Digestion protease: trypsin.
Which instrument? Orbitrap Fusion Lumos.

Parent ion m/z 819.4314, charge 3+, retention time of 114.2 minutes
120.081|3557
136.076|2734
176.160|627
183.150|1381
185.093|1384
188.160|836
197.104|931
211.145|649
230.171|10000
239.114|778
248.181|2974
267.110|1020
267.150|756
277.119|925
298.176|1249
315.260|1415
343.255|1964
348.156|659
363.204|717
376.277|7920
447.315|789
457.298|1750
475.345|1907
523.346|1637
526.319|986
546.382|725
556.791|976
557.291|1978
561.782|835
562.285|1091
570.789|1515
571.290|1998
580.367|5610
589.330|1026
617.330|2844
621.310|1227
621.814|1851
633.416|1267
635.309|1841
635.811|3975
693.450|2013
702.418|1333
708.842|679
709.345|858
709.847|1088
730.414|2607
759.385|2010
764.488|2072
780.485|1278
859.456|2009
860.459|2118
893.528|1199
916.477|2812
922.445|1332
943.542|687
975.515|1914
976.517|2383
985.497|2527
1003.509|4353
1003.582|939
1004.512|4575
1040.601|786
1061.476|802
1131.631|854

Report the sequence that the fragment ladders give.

The neutral mass of the precursor (m/z 819.4314, 3+) is 2455.272 Da.

y ladder as read from the C-terminus, with water plus a proton (19.018) as the base:
y1 376.277: +357.259 = K(+229.16)
y2 523.346: +147.069 = F
y3 580.367: +57.021 = G
y4 693.450: +113.083 = L/I
y5 764.488: +71.038 = A
y6 893.528: +129.040 = E
y7 1040.601: +147.073 = F
MH+ exceeds the last y ion by 1415.68, corresponding to residues left unassigned

Start at 1.007 (a proton) and follow the b series from the N-terminus:
b1 343.255: +342.248 = L/I with the terminal +229.16
b2 457.298: +114.043 = N
b3 617.330: +160.032 = C(+57.02)
b4 730.414: +113.084 = L/I
b5 859.456: +129.042 = E
b6 916.477: +57.021 = G
b7 1003.509: +87.032 = S

From b 1003.509, y 1040.601 and the neutral mass: 413.18 = residues left unassigned

That gives (tmt)-LNC(cam)LEGS<gap 413.18>FEALGFK(tmt); these steps do not settle the rest. I and L are not distinguished.

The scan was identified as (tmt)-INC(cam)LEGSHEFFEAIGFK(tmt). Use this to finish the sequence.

413.18 Da is HEF, whose residues add up to 413.170.
Calculated mass 2455.261 Da; observed 2455.272 Da.

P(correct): 99%
Interpreted peaks: 376.28 [y1], 523.35 [y2], 580.37 [y3], 693.45 [y4], 764.49 [y5], 893.53 [y6], 1040.60 [y7], 343.26 [b1], 457.30 [b2], 617.33 [b3], 730.41 [b4], 859.46 [b5], 916.48 [b6], 1003.51 [b7], 570.79 [b8++], 635.31 [b9++], 708.84 [b10++], 985.50 [b7-H2O], 561.78 [b8-H2O++], 315.26 [a1], 589.33 [a3], 702.42 [a4], 975.52 [a7], 239.11 [HE-CO internal], 267.11 [HE internal], 277.12 [EF internal], 348.16 [FEA internal], 120.08 [imm. F], 230.17 [whole tag], 562.29 [b8-H2O++ 13C], 571.29 [b8++ 13C], 709.35 [b10++ 13C], 709.85 [b10++ 13C2], 860.46 [b5 13C], 1004.51 [b7 13C]